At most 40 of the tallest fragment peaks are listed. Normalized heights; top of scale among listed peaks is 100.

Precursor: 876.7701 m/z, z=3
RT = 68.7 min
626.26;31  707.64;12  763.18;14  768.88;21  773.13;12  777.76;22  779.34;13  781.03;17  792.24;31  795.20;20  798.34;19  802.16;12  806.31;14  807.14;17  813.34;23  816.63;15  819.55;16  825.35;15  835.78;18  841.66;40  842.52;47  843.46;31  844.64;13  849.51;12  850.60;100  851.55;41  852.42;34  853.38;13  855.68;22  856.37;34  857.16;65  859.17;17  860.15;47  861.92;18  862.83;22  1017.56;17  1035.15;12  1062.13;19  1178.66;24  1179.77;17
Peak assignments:
mz,ion
798.34,b13²⁺
855.68,b14²⁺
1178.66,y20²⁺
Sequences that fit: {"[Carbamidomethyl]-SQYAHYFDLSLVNNSVDETLKK": 0.35}

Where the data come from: Cleavage enzyme: trypsin. Tandem mass spectra were obtained by CID. MS2 resolution: low (0.5 m/z tolerance).